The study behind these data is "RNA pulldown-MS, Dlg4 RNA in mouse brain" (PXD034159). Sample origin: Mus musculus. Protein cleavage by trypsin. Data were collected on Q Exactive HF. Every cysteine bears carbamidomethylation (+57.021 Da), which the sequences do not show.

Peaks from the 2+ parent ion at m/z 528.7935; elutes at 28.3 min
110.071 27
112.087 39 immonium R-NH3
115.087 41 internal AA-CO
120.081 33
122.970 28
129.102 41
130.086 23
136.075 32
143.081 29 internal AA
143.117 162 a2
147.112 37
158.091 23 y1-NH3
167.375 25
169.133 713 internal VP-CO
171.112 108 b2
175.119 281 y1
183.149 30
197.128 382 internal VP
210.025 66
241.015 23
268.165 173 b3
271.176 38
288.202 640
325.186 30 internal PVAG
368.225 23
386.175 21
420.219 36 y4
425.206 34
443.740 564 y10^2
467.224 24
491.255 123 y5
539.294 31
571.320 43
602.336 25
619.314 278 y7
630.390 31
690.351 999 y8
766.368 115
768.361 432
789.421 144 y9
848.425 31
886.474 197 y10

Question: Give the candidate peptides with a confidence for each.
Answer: AVPVAGAASASR
Estimated confidence: 99%

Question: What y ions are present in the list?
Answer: y1, y4, y5, y7, y8, y9 and y10.

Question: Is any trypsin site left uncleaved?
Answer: None were missed.

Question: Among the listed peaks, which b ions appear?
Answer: b2 and b3.